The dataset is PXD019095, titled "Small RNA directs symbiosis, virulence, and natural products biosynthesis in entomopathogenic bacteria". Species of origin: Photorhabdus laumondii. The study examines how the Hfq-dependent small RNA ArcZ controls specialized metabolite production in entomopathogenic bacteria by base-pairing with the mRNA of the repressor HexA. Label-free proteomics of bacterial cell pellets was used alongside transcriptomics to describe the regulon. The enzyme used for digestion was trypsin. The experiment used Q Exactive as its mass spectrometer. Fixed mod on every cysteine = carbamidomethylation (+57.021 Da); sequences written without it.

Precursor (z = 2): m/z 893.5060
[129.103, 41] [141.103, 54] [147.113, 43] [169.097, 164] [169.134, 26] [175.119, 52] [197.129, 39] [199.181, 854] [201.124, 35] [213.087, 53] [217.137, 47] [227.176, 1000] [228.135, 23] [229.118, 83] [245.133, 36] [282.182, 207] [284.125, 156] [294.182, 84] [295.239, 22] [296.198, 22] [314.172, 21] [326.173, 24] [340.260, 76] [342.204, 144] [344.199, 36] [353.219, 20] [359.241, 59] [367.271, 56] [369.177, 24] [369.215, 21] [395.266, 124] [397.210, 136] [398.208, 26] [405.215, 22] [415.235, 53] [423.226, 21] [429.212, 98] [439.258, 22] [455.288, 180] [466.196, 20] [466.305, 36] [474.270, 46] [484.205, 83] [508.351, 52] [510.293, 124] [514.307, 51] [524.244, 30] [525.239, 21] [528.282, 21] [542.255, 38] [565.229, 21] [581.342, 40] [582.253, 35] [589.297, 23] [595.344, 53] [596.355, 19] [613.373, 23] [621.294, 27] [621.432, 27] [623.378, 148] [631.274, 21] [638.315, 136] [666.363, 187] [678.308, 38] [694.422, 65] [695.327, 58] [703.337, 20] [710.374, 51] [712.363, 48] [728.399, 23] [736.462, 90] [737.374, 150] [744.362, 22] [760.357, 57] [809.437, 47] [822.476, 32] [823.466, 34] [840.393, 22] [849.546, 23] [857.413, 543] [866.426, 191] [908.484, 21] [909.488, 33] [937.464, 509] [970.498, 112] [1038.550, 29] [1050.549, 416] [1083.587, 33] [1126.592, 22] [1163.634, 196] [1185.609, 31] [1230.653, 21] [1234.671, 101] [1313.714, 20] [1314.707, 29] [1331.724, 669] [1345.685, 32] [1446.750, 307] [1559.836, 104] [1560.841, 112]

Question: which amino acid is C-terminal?
Lysine, symbol K.

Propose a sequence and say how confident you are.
{"LLIDPALLAEVQSEFK": 0.99}

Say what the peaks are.
147.11 = y1, 294.18 = y2, 423.23 = y3, 638.32 = y5, 866.43 = y7, 937.46 = y8, 1050.55 = y9, 1163.63 = y10, 1234.67 = y11, 1331.72 = y12, 666.36 = y12++, 1446.75 = y13, 1559.84 = y14, 227.18 = b2, 340.26 = b3, 455.29 = b4, 623.38 = b6, 736.46 = b7, 849.55 = b8, 129.10 = y1-H2O, 405.22 = y3-H2O, 621.29 = y5-NH3, 1313.71 = y12-H2O, 1314.71 = y12-NH3, 199.18 = a2, 141.10 = internal-PA-CO, 169.10 = internal-PA, 201.12 = internal-ID-CO, 213.09 = internal-DP, 228.14 = internal-VQ, 229.12 = internal-ID, 282.18 = internal-PAL, 284.13 = internal-DPA, 314.17 = internal-LAE, 326.17 = internal-IDP, 342.20 = internal-LID, 395.27 = internal-PALL, 397.21 = internal-IDPA, 439.26 = internal-LIDP, 466.31 = internal-PALLA, 595.34 = internal-PALLAE, 398.21 = internal-IDPA M+1, 596.36 = internal-PALLAE M+1, 1560.84 = y14 M+1
Further peaks fit a co-eluting peptide: EANNLGIPVFAVVDTNSDPDGVDFIIPGNDDAIR [z=4] - 175.12 = y1, 359.24 = y3, 474.27 = y4, 542.26 = b5, 589.30 = y5, 703.34 = y6, 712.36 = b7, 760.36 = y7, 857.41 = y8, 908.48 = b9, 970.50 = y9, 1083.59 = y10, 1126.59 = b11, 1230.65 = y11, 1345.69 = y12